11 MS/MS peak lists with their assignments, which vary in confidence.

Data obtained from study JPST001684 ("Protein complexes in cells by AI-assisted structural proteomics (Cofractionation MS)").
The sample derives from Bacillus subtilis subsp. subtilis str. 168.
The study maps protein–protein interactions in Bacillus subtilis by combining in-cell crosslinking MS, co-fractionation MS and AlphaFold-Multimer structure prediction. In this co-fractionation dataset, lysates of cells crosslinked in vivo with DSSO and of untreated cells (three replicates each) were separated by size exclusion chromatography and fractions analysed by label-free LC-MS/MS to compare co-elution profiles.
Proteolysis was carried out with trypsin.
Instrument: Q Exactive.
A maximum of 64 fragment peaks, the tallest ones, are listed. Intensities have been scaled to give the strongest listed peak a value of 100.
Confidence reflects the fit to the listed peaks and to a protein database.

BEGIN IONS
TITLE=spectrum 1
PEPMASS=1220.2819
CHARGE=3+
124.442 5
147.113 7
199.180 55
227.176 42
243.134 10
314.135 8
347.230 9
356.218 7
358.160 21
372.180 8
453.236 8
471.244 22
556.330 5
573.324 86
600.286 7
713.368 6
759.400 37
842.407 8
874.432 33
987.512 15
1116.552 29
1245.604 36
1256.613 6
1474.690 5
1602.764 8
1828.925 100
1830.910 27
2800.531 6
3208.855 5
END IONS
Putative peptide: QRMDSLC[+71.0371]TDVTPAIILSRDMPIPQELIDASEK at M+2
Probability correct: 0.50
Alternative assignments: something unlisted (prob. 0.50)
Ion assignments: 147.113 [y1], 1602.764 [b14], 1828.925 [b16]

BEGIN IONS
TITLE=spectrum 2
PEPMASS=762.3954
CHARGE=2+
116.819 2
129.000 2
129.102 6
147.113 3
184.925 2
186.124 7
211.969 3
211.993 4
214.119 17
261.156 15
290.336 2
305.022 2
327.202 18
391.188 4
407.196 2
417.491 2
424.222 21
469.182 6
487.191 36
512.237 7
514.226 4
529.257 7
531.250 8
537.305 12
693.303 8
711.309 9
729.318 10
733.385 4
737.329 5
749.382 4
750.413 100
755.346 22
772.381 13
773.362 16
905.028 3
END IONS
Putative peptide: LFYYGVDKIYNK at M+1
Probability correct: 0.25
Alternative assignments: LFYYGVDKIYN[Deamidated]K (prob. 0.10); something unlisted (prob. 0.65)
Ion assignments, taking the likeliest candidate: 129.102 [y1-H2O], 147.113 [y1], 261.156 [b2], 407.196 [y3-NH3], 424.222 [b3], 537.305 [y4]

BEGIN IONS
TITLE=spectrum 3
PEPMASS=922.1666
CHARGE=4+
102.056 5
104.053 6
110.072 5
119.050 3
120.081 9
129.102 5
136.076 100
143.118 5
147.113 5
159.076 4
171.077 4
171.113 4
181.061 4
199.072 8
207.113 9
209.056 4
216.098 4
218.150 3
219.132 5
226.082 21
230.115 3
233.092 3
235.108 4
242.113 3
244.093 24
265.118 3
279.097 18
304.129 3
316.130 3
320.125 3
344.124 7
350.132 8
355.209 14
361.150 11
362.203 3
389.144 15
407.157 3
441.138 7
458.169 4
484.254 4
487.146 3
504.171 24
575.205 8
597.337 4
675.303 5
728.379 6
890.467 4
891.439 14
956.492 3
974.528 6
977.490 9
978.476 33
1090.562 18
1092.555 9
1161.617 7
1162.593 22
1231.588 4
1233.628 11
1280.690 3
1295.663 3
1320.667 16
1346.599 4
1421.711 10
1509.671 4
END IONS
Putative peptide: ENYDAYDGFVITHGTDTMAYTSAALSYMLQ[Deamidated]HAK
Probability correct: 0.90
Elemental formula: C163H237N39O55S2
Calculated monoisotopic mass: 3684.6389 Da
From protein: L-asparaginase 1 (ansA, P26900)
Residues the ladder does not order: E1-N2, D4-Y20, A24-L25
Ion assignments: 102.056 [a1], 104.053 [immonium M], 110.072 [immonium H], 120.081 [immonium F], 129.102 [y1-H2O], 136.076 [immonium Y], 147.113 [y1], 159.076 [internal GT], 207.113 [internal AY-CO], 216.098 [a2], 218.150 [y2], 226.082 [b2-H2O], 230.115 [internal SAA], 235.108 [internal AY], 244.093 [b2], 265.118 [internal YT], 279.097 [internal YD], 320.125 [internal DGF], 355.209 [y3], 389.144 [b3-H2O], 407.157 [b3], 484.254 [y4], 504.171 [b4-H2O], 575.205 [b5-H2O], 597.337 [y5], 728.379 [y6], 891.439 [y7], 978.476 [y8], 1162.593 [y10], 1233.628 [y11], 1320.667 [y12], 1421.711 [y13]

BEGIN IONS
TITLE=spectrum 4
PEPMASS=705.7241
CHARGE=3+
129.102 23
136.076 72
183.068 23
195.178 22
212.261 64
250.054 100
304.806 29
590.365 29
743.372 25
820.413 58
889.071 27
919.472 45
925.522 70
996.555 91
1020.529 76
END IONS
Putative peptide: YRPQAPIVAVTVN[Deamidated]DSISRK
Probability correct: 0.85
Alternative assignments: something unlisted (prob. 0.15)
Elemental formula: C93H155N27O29
Calculated monoisotopic mass: 2114.1484 Da
From protein: Pyruvate kinase (pyk, P80885)
Residues the ladder does not order: Y1-V8, N13-D14, S15-K19
Ion assignments: 129.102 [y1-H2O], 136.076 [immonium Y], 590.365 [y5], 820.413 [y7], 919.472 [y8], 925.522 [b8], 996.555 [b9], 1020.529 [y9]

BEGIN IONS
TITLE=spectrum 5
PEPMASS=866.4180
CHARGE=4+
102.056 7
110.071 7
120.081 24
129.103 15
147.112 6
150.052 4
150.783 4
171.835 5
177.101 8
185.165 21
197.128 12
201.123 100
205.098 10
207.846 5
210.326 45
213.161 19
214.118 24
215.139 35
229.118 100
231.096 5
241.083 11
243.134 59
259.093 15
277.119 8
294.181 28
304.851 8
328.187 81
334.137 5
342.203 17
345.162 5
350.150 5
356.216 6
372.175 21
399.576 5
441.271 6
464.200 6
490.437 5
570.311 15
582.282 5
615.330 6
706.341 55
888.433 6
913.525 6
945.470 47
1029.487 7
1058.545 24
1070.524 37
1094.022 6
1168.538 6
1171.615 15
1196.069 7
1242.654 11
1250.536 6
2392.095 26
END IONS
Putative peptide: DIVLELEEMGFEIE[Methyl]ASHHEVAPGQHEIDFK
Probability correct: 0.15
Alternative assignments: DIVLELEEMGFEIEASHHE[Methyl]VAPGQHEIDFK (prob. 0.15); DIVLELEEMGFE[Methyl]IEASHHEVAPGQHEIDFK (prob. 0.05); something unlisted (prob. 0.65)
Ion assignments, taking the likeliest candidate: 102.056 [immonium E], 110.071 [immonium H], 120.081 [immonium F], 129.103 [y1-H2O], 147.112 [y1], 177.101 [internal GF-CO], 185.165 [internal IV-CO], 201.123 [a2], 205.098 [internal GF], 213.161 [internal IV], 215.139 [internal LE-CO], 229.118 [b2], 231.096 [internal EE-CO], 241.083 [internal EE-H2O], 243.134 [internal LE], 259.093 [internal EE], 277.119 [internal FE], 294.181 [y2], 328.187 [b3], 334.137 [internal GFE], 342.203 [internal VLE], 356.216 [internal LEL], 372.175 [internal ELE], 441.271 [b4], 570.311 [b5], 1070.524 [y9], 1094.022 [y19^2], 1196.069 [y21^2]

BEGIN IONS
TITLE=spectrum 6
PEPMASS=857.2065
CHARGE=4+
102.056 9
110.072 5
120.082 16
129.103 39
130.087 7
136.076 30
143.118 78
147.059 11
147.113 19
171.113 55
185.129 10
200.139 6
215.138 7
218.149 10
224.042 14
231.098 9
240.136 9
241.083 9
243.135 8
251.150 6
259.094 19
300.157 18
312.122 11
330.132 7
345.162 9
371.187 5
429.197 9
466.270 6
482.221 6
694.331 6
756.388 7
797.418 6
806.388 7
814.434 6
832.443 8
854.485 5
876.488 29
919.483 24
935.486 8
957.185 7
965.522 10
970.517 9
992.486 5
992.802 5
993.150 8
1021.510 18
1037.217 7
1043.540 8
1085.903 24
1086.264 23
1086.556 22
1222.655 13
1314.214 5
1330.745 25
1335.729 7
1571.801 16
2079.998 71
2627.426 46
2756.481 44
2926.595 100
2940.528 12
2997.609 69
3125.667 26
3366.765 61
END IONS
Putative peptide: not identified

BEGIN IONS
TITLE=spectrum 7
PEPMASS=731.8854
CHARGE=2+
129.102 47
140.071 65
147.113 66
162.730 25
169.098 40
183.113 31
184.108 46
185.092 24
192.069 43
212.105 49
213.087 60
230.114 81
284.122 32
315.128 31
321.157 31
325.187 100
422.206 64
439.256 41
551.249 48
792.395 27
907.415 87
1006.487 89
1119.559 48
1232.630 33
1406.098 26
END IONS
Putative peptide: QTILVDQIETC[+71.0371]K at M+1
Probability correct: 0.90
From protein: Uncharacterized HTH-type transcriptional regulator YkuM (ykuM, O34827)
Ion assignments: 129.102 [y1-H2O], 147.113 [y1], 212.105 [b2-H2O], 213.087 [b2-NH3], 230.114 [b2], 321.157 [y2], 325.187 [b3-H2O], 422.206 [y3], 439.256 [b4-NH3], 551.249 [y4], 792.395 [y6], 907.415 [y7], 1006.487 [y8], 1119.559 [y9]

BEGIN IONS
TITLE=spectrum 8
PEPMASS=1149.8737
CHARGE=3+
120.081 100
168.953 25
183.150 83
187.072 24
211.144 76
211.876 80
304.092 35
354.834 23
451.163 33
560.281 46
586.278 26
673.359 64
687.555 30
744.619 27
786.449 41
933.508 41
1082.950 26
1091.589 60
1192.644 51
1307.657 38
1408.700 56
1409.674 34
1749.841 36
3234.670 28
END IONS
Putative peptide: ETGEVKDQDVFMGDFPIMTDTGTFIINGAE[Methyl]R
Probability correct: 0.35
Alternative assignments: something unlisted (prob. 0.65)
Ion assignments: 120.081 [immonium F], 183.150 [internal PI-CO], 187.072 [internal GE], 211.144 [internal PI], 451.163 [internal FMGD], 560.281 [y5], 673.359 [y6], 786.449 [y7], 933.508 [y8], 1091.589 [y10], 1192.644 [y11], 1307.657 [y12], 1408.700 [y13]

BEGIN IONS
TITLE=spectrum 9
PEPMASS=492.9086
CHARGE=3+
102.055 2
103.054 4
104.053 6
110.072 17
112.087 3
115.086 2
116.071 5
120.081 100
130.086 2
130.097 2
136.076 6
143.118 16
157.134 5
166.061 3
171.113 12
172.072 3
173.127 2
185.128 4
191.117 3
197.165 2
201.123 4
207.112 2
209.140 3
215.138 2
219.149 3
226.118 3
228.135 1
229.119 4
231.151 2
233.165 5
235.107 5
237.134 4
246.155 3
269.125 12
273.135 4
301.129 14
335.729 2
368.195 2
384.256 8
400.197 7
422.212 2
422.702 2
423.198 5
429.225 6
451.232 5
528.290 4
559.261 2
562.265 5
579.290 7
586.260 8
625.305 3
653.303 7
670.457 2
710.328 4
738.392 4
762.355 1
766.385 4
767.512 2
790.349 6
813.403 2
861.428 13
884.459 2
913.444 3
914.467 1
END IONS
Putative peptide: ERGYFLMQFER at M+1
Probability correct: 0.40
Alternative assignments: something unlisted (prob. 0.60)
Ion assignments: 102.055 [a1], 104.053 [immonium M], 112.087 [immonium R-NH3], 120.081 [immonium F], 136.076 [immonium Y], 226.118 [y3^2], 269.125 [b2-NH3], 451.232 [y3], 562.265 [y4-NH3], 579.290 [y4], 625.305 [a5], 653.303 [b5], 710.328 [y5], 738.392 [a6], 766.385 [b6]

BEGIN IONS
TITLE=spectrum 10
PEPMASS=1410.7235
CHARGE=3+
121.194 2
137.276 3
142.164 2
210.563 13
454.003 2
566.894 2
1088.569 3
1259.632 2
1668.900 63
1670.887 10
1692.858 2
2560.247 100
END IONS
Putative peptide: C[+71.0371]LRESVTFTDFFELLIADLFQEEGLVLLN[+0.9840]SGDPGIKK at M+1
Probability correct: 0.30
Alternative assignments: C[+71.0371]LRESVTFTDFFELLIADLFQEEGLVLLNSGDPGIKK at M+2 (prob. 0.20); C[+71.0371]LRESVTFTDFFELLIADLFQ[+0.9840]EEGLVLLNSGDPGIKK at M+1 (prob. 0.10); something unlisted (prob. 0.40)
Ion assignments, taking the likeliest candidate: 2560.247 [b21]

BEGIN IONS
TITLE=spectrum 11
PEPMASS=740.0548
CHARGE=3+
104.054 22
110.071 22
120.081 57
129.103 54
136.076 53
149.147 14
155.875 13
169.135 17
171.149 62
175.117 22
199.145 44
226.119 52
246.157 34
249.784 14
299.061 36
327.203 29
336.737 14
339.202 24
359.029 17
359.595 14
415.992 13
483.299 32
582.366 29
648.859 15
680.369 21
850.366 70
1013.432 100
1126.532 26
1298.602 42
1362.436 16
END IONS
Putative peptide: no confident match